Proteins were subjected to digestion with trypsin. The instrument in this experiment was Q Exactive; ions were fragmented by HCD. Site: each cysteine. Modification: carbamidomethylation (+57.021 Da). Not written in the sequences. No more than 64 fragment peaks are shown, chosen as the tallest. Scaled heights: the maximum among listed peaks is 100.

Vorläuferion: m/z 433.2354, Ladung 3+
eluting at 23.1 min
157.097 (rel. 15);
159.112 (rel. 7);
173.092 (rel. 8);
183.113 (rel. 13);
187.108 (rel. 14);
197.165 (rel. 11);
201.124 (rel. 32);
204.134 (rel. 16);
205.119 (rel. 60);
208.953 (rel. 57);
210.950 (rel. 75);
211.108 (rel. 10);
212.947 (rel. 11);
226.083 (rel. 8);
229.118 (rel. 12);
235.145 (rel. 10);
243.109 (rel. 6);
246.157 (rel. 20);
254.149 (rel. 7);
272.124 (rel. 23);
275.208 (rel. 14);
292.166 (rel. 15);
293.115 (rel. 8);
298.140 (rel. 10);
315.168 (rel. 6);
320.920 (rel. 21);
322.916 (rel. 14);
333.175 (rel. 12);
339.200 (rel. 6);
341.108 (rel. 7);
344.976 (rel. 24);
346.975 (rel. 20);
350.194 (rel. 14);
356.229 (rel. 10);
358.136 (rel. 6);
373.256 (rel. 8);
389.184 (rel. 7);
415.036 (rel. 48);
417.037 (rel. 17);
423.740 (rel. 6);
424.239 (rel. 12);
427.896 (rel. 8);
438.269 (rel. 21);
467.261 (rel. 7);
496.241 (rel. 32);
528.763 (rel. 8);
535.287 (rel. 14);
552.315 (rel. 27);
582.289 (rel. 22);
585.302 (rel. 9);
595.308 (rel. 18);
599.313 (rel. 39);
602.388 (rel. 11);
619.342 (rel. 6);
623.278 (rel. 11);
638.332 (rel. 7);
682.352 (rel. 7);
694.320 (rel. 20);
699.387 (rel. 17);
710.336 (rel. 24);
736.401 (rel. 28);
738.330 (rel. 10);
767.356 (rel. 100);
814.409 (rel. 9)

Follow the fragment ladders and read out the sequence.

Precursor at m/z 433.2354 and 3+, hence neutral mass 1296.684 Da.

From the C-terminus, the y series, with water plus one proton (19.018) as its origin:
y2 275.208: +256.190 = perhaps K + K
y3 438.269: +163.061 = Y
y4 552.315: +114.046 = N
y5 699.387: +147.072 = F
y6 814.409: +115.022 = D
Whole peptide (MH+) minus the last y ion: 483.28 = an open gap

Take a proton (1.007) as the start and read the b series from the N-terminus:
b? 356.229: +355.222 = an open gap
b? 599.313: +243.084 = perhaps D + Q, or E + N, or G + W (order unknown)

Across the two ladders, b 356.229 to the complement of y 814.409: 128.06 = Q

These singly charged ions give only part of the sequence: [355.222]QDFNY[256.190].

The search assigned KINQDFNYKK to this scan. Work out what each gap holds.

KIN accounts for the 355.222 gap (calc. 355.222).
KK accounts for the 256.190 gap (calc. 256.190).
Calculated mass 1296.683 Da; observed 1296.684 Da.

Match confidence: 99%
Labelled peaks: b5+ 599.31, y4+ 552.32, b5-NH3+ 582.29, y3+ 438.27, y5+ 699.39, y2+ 275.21, y5++ 350.19, y4-NH3+ 535.29, b3+ 356.23, y6+ 814.41, y9++ 585.30, y8++ 528.76, b4-NH3+ 467.26, y5-NH3+ 682.35, b3-NH3+ 339.20